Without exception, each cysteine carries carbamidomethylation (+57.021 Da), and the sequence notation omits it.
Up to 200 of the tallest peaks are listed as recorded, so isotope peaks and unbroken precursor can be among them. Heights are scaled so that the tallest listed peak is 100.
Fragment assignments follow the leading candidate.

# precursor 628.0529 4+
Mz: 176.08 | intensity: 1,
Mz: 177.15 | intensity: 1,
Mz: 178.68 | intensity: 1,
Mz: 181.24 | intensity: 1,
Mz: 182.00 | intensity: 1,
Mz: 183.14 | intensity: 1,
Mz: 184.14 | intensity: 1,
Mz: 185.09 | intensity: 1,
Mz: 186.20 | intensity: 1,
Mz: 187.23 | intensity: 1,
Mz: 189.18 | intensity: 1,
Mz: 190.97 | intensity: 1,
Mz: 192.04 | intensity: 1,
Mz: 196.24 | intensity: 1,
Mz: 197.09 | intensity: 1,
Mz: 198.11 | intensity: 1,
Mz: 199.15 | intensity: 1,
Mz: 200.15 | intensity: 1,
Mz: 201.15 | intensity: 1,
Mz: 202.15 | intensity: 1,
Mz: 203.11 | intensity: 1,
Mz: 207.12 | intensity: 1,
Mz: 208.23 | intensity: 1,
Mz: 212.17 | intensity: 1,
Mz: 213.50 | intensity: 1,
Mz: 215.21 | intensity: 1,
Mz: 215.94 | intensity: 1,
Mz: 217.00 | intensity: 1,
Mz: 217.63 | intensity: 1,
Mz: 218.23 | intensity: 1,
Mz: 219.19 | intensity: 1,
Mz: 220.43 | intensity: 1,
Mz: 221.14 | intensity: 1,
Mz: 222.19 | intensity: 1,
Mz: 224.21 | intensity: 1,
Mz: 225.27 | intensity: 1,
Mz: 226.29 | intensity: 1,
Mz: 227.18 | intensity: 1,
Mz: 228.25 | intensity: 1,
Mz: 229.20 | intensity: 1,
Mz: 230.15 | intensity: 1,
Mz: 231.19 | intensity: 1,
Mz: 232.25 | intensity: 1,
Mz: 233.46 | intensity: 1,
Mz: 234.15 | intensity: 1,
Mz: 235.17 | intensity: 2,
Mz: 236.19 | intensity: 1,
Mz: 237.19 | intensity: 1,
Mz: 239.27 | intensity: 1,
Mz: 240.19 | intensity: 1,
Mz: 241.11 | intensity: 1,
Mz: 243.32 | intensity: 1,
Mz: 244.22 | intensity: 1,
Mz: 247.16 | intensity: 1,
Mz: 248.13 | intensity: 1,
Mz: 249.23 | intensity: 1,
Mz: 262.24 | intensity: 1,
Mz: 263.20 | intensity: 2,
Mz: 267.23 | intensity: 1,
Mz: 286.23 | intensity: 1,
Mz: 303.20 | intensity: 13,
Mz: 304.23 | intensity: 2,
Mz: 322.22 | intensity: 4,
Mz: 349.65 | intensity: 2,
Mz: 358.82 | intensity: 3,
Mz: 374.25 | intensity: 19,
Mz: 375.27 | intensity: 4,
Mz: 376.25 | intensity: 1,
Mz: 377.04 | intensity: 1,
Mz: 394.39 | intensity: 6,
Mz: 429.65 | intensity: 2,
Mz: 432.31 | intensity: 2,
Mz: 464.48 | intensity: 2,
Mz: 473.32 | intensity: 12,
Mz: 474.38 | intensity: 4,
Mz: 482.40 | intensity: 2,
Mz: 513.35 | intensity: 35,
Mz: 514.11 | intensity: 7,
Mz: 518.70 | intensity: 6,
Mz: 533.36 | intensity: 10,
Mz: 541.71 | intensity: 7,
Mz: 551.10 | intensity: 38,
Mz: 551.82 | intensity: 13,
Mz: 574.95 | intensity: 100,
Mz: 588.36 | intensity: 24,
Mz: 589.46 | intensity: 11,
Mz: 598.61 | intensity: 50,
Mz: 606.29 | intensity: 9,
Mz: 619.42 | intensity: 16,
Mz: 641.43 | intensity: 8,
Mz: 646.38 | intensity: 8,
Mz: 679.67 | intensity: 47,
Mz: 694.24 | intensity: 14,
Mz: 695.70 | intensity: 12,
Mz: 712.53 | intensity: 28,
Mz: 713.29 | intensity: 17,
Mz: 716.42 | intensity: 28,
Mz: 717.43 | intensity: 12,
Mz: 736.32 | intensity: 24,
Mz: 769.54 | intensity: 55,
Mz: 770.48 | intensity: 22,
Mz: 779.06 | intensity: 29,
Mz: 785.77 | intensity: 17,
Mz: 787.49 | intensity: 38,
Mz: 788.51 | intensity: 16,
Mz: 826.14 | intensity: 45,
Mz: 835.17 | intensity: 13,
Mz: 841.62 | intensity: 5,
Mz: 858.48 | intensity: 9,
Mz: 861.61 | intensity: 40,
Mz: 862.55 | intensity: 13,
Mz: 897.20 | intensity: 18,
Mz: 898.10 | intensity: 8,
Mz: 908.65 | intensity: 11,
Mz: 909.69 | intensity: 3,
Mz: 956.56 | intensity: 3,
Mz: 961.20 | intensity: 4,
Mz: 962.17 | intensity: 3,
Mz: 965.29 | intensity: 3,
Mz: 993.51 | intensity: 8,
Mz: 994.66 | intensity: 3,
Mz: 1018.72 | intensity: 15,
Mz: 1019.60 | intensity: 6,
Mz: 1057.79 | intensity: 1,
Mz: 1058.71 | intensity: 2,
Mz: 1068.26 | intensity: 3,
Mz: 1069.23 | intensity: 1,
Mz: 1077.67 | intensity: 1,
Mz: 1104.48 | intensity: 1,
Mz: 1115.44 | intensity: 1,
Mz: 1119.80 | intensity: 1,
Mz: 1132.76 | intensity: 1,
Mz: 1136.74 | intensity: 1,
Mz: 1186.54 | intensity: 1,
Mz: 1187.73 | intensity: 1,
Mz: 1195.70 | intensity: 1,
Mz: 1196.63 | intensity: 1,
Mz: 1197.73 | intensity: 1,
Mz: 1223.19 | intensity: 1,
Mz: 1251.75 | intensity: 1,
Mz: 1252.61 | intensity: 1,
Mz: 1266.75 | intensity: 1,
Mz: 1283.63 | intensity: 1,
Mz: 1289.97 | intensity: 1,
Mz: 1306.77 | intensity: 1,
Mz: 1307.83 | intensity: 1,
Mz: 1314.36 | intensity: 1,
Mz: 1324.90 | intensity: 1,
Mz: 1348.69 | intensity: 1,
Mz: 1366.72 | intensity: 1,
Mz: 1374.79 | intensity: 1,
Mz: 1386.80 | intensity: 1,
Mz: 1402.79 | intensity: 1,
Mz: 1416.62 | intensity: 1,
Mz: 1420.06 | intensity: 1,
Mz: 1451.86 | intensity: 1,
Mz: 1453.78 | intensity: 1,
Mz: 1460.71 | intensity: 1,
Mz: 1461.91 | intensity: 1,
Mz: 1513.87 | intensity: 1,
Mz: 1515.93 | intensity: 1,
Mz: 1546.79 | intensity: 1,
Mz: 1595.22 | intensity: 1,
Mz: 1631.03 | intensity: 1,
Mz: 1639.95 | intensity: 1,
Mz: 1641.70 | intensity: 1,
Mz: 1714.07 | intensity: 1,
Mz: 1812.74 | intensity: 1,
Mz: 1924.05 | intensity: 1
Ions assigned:
- b15^3, 574.95
- y16^3 or b16^3, 598.61
- b19^3, 679.67
- b15^2, 861.61
- y8, 787.49
- b22^3, 779.06
- y7 or b7, 716.42
- y5, 588.36
- y3, 374.25
- y16^2 or b16^2, 897.20
- y4, 473.32
- y5 M+1, 589.46
- y10^2, 533.36
- y8^2, 394.39
- y4 M+1, 474.38
- y3 M+1, 375.27
Top hit: AAMQGRTECVRALMM[Oxidation]AGADVQAR 65%; else AAMQGRTECVRALM[Oxidation]MAGADVQAR 15%; else AAM[Oxidation]QGRTECVRALMMAGADVQAR 5%
These differ only in where the modification sits.
Protein: Ankyrin repeat domain-containing protein 33B (Ankrd33b, Q3U0L2); Residues: 193-215; Precursor neutral mass: 2508.182 Da

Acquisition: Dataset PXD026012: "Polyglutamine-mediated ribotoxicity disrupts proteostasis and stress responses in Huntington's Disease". The study's record names Homo sapiens and Mus musculus. Sample details: method: CID, ion trap MS/MS peak list (MaxQuant). Digestion enzyme: trypsin. Fragment m/z values are accurate only to about 0.5.